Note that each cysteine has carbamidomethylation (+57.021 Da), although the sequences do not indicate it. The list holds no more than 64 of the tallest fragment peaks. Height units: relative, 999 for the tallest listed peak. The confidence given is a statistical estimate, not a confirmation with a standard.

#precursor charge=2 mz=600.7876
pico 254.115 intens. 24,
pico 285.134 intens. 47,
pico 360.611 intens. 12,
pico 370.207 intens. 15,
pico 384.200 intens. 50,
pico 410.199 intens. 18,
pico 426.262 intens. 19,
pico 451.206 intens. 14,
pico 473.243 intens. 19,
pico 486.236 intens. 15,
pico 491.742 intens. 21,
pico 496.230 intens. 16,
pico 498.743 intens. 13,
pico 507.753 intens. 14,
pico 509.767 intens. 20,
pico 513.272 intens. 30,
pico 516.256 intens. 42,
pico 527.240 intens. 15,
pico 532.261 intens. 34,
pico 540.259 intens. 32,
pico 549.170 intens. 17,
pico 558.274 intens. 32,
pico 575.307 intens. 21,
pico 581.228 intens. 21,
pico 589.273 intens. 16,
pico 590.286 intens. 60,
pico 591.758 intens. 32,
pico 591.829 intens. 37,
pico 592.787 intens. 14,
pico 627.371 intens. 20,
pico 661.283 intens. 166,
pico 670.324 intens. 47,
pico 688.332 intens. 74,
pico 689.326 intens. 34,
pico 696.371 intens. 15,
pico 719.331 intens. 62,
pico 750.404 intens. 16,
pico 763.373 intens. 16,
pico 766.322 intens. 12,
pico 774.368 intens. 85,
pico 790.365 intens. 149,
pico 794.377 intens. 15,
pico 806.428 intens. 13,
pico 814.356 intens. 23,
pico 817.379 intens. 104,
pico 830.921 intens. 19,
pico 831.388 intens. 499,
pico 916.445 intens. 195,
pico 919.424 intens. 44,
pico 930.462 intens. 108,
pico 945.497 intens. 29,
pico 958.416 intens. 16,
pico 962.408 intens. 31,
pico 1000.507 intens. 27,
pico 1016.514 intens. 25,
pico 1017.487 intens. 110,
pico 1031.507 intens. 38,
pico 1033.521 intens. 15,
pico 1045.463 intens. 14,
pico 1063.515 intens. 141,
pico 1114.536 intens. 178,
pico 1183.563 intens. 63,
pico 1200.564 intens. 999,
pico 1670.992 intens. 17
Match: HFVEGGDLGNR, 90%
Modifications: none
Theoretical neutral mass: 1199.5683 Da
Precursor mass error: -6.4 ppm
Intensity explained: 17%
Protein: 60S ribosomal protein L7 (PDIGIT_LOCUS13678, A0A9W4UTL5)
Position in protein: 262-272
Taxon: Periconia digitata
Precursor neutral mass: 1199.561 Da
Assigned peaks:
b2+ 285.134
b3+ 384.200
y10++ 532.261
y7-H2O+ 670.324
y7+ 688.332
y8+ 817.379
y9+ 916.445
y10+ 1063.515
Another precursor seems to contribute: SPSVGIEENNR, charge 2, m/z 601.29; its peaks: y6+ 774.368, y7+ 831.388, y8+ 930.462, y9+ 1017.487

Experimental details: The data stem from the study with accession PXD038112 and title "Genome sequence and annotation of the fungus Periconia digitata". The sample was obtained from Periconia digitata. Experimental condition: strain: Y3 (CNCM I-4278); material: mycelium. Protein digestion was performed with trypsin. These spectra were measured on timsTOF Pro.